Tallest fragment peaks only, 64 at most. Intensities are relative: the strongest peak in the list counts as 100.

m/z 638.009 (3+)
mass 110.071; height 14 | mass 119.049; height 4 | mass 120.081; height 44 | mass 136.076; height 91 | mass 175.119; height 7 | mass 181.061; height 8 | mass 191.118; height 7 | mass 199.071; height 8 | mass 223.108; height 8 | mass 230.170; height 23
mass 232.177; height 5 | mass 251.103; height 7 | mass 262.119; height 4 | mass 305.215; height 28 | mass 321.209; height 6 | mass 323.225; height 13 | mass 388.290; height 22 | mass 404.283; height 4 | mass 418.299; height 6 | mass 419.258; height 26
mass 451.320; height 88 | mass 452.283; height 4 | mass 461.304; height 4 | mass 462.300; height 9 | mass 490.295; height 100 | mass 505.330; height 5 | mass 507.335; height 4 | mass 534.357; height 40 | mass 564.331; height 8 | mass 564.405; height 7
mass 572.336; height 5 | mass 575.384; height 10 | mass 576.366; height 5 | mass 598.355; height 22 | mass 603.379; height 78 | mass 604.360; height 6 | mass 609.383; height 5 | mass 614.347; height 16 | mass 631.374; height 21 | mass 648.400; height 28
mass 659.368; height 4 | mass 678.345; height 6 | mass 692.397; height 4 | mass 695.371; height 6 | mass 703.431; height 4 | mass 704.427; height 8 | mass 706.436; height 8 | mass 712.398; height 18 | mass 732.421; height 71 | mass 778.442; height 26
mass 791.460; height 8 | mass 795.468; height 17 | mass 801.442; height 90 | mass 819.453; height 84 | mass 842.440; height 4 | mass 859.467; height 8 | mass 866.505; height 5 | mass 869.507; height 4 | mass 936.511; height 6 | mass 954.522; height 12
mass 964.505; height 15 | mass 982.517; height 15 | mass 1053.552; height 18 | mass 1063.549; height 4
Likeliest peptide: [TMTpro]-NALESYAFNM[Oxidation]K[TMTpro] (confidence 99%)
Mods: a TMTpro tag on the N-terminus, oxidation on M10 and a TMTpro tag on K11
Formula: C73[13C]14H136N16[15N]4O25S
Calculated monoisotopic mass: 1911.0057 Da
Matched intensity: 77%
Observed mass: 1911.005 Da
Residues whose order the peaks leave open: none
Fragment matches: 120.08 F immonium | 136.08 Y immonium | 223.11 int. SY-CO | 251.10 int. SY | 262.12 int. FN | 305.22 whole tag | 419.26 b1 | 451.32 y1 | 462.30 a2 | 490.30 b2 | 534.36 y2-CH4SO | 575.38 a3 | 598.36 y2 | 603.38 b3 | 648.40 y3-CH4SO | 695.37 y3-NH3 | 704.43 a4 | 712.40 y3 | 732.42 b4 | 791.46 a5 | 795.47 y4-CH4SO | 801.44 b5-H2O | 819.45 b5 | 842.44 y4-NH3 | 859.47 y4 | 866.51 y5-CH4SO | 954.52 a6 | 964.51 b6-H2O | 982.52 b6 | 1053.55 b7

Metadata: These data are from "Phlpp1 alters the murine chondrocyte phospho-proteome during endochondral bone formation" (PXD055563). The sample was obtained from Mus musculus. Sample details: material: chondrocytes; extract: total protein (unenriched); fraction: 08. The enzyme used for digestion was trypsin. Data acquired on Orbitrap Fusion Lumos.